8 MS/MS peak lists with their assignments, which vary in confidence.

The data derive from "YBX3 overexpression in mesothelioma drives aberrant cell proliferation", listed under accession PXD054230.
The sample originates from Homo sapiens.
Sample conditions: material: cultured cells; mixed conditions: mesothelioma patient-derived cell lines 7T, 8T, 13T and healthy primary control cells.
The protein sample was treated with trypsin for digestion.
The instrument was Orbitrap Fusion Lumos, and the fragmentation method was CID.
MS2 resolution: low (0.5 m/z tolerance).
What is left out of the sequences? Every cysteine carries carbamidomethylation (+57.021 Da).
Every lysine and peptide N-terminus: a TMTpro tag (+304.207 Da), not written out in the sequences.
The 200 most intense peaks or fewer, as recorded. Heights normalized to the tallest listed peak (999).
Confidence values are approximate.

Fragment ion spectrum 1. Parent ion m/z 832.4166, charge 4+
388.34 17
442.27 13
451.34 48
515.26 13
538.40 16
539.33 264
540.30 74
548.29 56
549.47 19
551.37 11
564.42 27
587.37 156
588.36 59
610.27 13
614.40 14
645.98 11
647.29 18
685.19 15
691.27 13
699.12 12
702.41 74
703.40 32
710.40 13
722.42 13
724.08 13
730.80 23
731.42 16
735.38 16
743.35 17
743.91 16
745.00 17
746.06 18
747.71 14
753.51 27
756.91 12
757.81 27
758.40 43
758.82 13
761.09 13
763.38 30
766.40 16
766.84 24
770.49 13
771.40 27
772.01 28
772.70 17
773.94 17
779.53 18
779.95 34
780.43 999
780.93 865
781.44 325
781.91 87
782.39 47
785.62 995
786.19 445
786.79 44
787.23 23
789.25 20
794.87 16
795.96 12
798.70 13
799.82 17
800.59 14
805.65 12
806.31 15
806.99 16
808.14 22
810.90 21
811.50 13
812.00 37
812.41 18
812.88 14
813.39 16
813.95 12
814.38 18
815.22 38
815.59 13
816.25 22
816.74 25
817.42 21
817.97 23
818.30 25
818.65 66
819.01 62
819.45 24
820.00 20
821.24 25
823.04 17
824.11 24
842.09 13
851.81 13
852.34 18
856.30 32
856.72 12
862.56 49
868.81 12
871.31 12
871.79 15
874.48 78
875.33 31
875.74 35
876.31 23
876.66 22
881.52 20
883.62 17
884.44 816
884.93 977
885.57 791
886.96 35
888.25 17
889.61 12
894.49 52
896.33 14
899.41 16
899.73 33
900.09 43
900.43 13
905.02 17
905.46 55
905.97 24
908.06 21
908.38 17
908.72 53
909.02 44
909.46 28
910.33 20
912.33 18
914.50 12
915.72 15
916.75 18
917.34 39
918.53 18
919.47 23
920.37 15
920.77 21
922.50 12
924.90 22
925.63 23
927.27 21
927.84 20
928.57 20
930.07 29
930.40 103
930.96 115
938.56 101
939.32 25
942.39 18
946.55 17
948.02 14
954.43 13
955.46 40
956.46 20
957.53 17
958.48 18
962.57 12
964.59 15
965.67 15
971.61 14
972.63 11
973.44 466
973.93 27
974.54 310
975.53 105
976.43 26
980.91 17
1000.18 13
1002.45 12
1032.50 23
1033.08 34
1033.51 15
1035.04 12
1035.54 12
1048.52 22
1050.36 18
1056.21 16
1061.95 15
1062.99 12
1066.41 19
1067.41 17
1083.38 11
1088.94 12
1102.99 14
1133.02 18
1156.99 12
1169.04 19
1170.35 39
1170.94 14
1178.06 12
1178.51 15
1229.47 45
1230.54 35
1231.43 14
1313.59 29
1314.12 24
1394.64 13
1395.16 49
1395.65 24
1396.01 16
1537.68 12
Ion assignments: 451.34 is y_3, 702.41 is b_4, 703.40 is b_4 isotope, 930.40 is b_16-H2O^2+
ID: ANLVGASWGSEDSLSVASDLYGSAFSLYR
Assignment confidence: very low
Runners-up: none found

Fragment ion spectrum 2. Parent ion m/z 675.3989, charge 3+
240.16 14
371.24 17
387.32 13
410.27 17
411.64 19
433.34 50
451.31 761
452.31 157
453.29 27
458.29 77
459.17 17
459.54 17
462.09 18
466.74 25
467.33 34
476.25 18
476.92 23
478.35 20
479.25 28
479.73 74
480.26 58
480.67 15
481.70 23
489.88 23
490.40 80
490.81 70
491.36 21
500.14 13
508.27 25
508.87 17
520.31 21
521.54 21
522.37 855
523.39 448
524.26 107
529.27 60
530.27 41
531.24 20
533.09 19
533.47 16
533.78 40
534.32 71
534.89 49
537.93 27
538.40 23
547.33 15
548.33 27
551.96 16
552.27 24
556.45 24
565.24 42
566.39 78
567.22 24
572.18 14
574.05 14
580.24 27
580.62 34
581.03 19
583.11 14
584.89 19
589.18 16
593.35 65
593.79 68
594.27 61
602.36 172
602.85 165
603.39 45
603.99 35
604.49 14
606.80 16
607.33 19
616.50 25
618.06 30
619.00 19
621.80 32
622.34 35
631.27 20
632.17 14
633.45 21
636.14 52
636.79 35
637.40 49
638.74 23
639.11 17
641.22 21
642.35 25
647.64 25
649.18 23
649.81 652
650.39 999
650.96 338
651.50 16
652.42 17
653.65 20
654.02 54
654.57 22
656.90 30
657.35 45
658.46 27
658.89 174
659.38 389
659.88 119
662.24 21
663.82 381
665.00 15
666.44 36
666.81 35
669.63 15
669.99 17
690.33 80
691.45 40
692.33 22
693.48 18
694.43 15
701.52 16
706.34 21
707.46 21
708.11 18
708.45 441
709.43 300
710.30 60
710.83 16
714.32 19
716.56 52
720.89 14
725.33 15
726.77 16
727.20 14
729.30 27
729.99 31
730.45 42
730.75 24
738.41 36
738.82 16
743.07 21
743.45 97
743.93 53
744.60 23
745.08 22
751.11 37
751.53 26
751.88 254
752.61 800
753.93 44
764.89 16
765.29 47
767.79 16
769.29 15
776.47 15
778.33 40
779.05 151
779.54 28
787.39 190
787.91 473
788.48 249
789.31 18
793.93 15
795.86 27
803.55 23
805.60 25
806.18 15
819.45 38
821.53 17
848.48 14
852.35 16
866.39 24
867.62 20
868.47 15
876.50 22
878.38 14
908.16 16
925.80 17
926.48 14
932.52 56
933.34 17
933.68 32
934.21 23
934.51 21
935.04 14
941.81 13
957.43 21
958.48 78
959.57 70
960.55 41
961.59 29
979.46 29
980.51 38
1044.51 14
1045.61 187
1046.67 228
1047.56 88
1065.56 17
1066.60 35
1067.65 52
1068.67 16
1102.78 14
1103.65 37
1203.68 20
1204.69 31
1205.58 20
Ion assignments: -
ID: unassigned

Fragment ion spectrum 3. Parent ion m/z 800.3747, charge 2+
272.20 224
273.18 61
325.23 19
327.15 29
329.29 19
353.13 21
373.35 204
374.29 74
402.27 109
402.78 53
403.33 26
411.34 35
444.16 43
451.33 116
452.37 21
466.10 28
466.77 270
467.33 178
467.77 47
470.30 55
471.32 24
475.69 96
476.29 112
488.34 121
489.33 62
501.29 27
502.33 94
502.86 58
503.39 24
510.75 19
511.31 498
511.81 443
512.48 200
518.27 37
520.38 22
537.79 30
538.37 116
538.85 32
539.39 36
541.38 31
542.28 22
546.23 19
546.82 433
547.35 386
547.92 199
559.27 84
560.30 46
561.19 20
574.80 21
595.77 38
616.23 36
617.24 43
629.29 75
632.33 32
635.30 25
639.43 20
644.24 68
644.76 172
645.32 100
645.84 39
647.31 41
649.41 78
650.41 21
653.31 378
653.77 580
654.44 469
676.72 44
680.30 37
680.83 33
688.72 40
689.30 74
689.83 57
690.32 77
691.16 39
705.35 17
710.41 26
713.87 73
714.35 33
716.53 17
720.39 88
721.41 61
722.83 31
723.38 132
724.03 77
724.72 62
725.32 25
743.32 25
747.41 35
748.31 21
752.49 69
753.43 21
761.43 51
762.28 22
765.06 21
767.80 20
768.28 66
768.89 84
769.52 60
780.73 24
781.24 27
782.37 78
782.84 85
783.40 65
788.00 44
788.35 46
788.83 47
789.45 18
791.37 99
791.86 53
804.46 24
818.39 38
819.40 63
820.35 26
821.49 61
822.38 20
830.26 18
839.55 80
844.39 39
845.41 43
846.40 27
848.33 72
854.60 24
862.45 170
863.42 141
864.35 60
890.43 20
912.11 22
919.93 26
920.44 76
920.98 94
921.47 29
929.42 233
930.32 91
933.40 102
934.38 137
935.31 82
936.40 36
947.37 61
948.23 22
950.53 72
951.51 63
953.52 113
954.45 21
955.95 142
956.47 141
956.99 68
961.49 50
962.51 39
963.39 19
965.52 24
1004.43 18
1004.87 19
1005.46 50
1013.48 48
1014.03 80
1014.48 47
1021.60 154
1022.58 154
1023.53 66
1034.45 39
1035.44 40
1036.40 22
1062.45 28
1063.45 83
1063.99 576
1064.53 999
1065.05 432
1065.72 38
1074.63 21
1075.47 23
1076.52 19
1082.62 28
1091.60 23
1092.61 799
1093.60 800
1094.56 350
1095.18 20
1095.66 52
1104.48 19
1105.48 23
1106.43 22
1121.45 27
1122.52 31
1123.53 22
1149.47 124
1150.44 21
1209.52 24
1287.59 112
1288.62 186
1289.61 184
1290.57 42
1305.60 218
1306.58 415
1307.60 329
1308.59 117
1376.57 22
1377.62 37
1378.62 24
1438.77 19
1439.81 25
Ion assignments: -
ID: none found

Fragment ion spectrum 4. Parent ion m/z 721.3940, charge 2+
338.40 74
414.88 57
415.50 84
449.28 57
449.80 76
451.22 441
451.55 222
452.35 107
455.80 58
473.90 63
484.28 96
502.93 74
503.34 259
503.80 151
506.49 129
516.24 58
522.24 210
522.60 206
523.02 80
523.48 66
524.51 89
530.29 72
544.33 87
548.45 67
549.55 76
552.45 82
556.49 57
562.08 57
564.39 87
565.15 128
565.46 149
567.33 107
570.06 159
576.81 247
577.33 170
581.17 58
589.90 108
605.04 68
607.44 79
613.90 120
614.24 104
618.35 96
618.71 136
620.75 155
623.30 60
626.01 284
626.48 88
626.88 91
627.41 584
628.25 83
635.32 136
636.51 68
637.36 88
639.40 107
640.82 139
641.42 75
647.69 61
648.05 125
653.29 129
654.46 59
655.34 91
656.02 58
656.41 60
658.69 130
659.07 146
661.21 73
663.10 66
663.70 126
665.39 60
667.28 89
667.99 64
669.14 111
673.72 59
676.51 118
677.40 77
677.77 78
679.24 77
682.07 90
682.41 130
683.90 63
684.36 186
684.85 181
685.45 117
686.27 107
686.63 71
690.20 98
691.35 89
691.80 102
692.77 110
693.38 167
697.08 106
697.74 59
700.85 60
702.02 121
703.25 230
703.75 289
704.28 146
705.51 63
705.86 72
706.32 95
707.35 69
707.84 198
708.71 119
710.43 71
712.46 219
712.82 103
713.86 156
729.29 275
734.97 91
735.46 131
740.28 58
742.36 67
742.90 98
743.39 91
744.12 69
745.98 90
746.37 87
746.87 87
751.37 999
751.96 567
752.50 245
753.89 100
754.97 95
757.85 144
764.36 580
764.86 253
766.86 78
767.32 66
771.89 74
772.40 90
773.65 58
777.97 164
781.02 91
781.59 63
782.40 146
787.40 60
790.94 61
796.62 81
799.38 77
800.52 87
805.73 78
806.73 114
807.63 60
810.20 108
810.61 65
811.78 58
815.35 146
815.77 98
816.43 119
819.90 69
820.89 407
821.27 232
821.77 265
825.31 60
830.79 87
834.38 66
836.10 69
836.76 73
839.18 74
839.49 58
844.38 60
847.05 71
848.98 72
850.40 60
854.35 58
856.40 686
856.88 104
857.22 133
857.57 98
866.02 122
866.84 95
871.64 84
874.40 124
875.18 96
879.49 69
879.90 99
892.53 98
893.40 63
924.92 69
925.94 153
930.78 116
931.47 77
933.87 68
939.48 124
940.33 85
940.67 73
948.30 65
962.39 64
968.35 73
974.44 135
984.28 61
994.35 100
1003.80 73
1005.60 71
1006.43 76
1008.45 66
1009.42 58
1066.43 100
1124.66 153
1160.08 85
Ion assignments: -
ID: none found

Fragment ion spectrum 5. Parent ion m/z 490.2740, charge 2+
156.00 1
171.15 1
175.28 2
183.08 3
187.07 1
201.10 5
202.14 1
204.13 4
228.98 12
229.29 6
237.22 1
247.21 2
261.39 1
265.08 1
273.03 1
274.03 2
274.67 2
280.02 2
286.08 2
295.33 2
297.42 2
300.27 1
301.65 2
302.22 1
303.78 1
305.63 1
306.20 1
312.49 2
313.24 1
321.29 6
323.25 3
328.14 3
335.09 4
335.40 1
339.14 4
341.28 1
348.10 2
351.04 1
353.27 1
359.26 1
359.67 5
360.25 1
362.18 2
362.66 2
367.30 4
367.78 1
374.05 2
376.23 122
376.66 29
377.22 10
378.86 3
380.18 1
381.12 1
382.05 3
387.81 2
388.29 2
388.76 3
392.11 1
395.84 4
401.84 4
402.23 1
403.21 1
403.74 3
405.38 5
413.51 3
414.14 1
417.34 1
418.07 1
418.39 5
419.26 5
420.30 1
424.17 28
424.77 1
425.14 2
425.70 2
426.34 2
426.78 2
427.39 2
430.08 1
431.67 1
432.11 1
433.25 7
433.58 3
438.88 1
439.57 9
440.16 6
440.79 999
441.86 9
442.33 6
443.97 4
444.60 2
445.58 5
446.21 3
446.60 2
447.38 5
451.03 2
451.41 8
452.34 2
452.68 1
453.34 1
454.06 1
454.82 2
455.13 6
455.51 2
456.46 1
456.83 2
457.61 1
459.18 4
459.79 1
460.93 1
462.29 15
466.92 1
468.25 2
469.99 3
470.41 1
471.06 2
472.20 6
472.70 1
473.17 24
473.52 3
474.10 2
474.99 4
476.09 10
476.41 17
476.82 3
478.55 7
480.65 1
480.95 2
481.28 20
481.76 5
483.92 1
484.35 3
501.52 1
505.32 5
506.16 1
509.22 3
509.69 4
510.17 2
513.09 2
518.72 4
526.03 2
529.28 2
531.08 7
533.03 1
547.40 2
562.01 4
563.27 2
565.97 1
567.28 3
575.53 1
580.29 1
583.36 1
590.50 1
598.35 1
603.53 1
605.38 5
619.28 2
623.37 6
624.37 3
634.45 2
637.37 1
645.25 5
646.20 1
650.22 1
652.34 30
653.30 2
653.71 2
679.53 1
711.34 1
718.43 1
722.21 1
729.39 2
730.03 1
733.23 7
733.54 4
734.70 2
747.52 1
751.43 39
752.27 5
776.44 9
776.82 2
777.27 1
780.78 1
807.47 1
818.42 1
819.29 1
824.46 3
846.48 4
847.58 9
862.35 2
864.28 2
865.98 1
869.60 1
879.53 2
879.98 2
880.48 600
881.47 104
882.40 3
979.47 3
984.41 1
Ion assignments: -
ID: none found

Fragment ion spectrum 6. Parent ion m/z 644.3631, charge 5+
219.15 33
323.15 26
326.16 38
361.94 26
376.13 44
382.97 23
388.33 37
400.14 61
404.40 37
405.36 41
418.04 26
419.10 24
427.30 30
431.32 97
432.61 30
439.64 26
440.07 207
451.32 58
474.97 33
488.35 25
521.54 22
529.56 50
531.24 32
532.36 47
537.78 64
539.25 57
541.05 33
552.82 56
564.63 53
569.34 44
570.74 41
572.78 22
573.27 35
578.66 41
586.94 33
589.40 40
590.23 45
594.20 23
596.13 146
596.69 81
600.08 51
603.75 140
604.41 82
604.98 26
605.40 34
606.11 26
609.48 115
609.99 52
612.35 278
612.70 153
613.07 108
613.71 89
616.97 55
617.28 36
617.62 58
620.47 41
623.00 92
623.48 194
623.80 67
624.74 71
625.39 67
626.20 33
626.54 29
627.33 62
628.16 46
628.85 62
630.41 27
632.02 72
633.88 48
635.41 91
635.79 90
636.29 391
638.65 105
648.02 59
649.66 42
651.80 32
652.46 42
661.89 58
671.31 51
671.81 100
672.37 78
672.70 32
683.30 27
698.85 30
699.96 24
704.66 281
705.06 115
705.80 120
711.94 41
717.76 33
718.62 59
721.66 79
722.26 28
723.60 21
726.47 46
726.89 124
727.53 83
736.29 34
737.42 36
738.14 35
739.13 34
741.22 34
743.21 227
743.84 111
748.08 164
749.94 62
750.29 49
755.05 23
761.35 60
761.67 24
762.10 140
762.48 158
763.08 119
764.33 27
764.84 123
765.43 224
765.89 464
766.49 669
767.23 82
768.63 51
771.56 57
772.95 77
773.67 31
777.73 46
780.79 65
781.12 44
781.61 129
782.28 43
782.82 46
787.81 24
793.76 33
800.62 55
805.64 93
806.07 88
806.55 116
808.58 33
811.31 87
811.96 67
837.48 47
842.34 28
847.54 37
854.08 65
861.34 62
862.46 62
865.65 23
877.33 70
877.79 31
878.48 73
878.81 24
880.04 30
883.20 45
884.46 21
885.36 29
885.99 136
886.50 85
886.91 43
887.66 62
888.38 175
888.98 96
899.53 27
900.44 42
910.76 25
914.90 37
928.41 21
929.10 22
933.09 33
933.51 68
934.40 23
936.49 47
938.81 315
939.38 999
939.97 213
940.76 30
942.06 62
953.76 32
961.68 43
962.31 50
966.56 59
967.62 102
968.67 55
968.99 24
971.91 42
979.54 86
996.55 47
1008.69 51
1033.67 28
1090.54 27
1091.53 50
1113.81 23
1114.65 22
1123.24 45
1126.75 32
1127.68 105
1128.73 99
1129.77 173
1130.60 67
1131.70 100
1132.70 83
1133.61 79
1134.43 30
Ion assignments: -
ID: not identified

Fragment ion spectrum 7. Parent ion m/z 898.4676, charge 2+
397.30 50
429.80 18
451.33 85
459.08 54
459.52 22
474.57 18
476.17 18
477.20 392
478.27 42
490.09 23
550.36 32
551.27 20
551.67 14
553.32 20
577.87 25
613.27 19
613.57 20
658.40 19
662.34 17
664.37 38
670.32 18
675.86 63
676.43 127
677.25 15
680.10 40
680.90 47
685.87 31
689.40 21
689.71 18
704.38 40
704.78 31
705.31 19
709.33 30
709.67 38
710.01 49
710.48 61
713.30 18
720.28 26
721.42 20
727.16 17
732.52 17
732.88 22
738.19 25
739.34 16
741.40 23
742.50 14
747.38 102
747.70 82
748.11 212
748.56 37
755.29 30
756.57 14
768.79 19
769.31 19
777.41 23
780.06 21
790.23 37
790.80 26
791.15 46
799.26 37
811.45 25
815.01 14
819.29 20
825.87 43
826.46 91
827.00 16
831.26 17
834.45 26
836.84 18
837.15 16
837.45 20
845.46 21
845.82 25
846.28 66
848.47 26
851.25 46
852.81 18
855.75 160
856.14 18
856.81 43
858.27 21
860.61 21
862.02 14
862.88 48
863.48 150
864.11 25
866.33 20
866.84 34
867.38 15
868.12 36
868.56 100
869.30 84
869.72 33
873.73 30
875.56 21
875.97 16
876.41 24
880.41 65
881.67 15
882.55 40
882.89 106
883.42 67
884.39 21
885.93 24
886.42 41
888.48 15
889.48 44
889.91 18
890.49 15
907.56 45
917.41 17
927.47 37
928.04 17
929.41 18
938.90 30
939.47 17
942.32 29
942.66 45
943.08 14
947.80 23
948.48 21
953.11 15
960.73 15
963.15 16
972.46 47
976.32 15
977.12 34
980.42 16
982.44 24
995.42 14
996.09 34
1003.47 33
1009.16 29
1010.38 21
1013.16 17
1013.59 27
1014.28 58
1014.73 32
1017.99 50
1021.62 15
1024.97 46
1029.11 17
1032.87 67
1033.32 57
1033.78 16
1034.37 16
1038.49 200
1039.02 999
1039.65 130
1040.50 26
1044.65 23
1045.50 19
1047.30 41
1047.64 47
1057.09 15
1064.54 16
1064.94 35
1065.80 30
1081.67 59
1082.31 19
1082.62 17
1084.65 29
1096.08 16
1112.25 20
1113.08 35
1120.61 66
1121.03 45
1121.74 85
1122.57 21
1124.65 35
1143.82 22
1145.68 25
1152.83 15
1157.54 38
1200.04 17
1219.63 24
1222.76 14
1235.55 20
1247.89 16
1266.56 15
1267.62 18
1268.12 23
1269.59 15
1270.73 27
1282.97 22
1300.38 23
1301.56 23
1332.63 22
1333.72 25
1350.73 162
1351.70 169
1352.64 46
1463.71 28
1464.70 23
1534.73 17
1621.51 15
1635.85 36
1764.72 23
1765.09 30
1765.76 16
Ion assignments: -
ID: not identified

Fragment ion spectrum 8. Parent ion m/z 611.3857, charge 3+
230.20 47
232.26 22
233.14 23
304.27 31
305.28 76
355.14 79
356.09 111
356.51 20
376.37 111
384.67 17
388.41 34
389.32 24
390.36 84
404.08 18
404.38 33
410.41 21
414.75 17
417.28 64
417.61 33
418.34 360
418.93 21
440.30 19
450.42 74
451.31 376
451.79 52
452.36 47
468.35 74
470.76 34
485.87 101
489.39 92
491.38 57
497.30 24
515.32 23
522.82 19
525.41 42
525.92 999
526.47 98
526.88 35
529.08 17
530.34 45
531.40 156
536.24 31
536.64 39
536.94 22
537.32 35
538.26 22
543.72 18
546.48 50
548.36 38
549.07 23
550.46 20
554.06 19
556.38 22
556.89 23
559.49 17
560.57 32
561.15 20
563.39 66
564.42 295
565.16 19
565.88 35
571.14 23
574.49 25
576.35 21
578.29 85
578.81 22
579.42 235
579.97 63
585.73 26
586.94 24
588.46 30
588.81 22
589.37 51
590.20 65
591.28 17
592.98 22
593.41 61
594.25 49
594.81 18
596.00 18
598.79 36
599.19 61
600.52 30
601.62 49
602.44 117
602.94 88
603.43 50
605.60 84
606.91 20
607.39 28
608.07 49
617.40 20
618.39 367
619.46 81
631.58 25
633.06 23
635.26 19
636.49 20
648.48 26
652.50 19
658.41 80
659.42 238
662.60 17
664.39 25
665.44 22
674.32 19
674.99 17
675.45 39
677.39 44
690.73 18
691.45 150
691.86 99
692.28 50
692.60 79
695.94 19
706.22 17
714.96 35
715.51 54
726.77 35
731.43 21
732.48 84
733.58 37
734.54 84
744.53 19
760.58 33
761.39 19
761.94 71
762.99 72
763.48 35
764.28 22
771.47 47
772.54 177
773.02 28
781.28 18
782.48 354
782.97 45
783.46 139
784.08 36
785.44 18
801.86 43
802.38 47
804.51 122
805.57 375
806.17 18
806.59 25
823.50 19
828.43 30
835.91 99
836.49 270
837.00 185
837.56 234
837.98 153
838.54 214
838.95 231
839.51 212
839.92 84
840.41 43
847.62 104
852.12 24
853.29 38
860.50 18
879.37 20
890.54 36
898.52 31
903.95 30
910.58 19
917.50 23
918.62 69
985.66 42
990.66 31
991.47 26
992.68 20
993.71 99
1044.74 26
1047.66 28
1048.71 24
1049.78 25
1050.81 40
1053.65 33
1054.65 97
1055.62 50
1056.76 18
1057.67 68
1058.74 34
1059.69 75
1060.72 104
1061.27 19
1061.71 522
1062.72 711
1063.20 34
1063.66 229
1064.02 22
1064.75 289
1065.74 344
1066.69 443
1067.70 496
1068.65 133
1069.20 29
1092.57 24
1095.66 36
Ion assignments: -
ID: none found